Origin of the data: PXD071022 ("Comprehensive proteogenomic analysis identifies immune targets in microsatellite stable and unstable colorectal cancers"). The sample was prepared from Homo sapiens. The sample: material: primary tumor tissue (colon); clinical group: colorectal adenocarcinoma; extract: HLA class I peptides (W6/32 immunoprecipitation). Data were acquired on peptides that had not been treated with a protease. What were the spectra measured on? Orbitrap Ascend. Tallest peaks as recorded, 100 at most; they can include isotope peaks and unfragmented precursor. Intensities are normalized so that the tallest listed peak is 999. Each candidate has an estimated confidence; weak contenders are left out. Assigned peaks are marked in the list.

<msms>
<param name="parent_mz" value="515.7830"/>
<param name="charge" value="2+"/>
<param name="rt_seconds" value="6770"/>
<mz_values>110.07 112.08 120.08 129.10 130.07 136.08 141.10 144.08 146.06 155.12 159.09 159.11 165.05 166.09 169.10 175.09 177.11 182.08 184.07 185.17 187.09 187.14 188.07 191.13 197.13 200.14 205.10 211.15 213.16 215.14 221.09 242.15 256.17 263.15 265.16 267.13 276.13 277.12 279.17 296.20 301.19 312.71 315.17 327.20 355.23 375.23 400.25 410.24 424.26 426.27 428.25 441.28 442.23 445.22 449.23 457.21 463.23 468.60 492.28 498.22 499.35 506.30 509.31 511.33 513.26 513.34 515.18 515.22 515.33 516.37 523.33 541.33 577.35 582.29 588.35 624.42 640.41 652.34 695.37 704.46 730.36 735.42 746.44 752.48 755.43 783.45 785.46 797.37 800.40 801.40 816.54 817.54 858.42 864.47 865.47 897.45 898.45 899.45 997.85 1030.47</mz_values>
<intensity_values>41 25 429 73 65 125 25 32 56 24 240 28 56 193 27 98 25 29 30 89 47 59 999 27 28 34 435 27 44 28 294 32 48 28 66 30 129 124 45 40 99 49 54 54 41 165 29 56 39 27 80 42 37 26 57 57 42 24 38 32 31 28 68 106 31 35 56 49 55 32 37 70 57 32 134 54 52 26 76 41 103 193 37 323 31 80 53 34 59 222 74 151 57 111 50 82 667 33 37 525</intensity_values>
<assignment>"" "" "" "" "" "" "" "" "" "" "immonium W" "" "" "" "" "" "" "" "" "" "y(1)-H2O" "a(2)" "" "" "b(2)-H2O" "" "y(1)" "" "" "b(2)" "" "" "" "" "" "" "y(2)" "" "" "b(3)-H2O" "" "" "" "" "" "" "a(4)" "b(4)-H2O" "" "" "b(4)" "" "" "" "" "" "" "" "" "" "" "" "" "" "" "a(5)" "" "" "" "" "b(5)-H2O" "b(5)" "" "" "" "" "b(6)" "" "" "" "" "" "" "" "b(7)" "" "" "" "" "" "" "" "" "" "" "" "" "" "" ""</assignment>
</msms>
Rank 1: ITVNLVDAW [90%]
Monoisotopic mass: 1029.5495 Da
Backbone bonds with an ion: 6 of 8
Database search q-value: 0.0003
Protein: WASH complex subunit 5 (WASHC5, Q12768)